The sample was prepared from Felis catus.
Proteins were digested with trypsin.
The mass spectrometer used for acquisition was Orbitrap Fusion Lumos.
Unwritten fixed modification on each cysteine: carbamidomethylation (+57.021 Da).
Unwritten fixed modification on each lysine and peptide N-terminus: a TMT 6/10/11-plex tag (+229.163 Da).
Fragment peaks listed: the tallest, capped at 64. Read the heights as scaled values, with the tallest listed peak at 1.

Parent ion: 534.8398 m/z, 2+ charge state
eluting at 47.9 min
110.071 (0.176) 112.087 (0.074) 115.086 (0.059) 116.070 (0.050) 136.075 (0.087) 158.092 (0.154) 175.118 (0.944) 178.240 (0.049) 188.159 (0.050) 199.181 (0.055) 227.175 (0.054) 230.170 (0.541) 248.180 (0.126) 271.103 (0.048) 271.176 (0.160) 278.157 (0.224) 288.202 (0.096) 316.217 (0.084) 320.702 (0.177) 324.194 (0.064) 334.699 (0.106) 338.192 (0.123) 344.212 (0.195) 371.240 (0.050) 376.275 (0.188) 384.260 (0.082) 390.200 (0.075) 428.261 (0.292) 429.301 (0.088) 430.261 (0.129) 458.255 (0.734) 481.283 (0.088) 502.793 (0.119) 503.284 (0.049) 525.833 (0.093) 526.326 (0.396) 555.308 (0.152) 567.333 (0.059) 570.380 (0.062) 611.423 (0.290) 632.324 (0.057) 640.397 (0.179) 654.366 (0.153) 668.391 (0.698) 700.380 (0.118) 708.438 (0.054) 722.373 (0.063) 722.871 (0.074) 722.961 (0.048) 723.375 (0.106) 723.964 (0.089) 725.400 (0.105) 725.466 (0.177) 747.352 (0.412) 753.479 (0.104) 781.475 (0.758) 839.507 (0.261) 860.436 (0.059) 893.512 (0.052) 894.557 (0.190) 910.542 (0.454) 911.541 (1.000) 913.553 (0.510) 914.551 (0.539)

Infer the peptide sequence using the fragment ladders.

At charge 2+, a precursor m/z of 534.8398 gives a neutral mass of 1067.665 Da.

y series from the C-terminal end, starting value H2O + H+ (19.018):
y1 175.118: +156.100 = R
y2 288.202: +113.084 = L/I
y? 611.423: +323.221 = residues not identified by this step
y? 725.466: +114.043 = N
Step from the last y ion to MH+: 343.21 = N with the terminal +229.16

b series, reading in from the N-terminus, initial value a proton (1.007):
b1 344.212: +343.205 = N with the terminal +229.16
b2 458.255: +114.043 = N
b3 555.308: +97.053 = P
b4 668.391: +113.083 = L/I
b5 781.475: +113.084 = L/I
b6 894.557: +113.082 = L/I
From the last b ion to the whole peptide (MH+ - H2O): 156.10 = R

The sequence assigned to this spectrum is NNPILLR, and its computed mass is 1067.665 Da. The mass differences alone cannot distinguish L from I.

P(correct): 0.99
Fragment matches:
y1+	175.118
y2+	288.202
y5+	611.423
y6+	725.466
b1+	344.212
b2+	458.255
b3+	555.308
b4+	668.391
b5+	781.475
b6+	894.557
y1-NH3+	158.092
y2-NH3+	271.176
y3-NH3+	384.260
y6-NH3+	708.438
a1+	316.217
a2+	430.261
a4+	640.397
a5+	753.479
prec-H2O++	525.833
prec-NH3++	526.326
internal-IL-CO	199.181
internal-IL	227.175
R-NH3 immonium	112.087
whole tag	230.170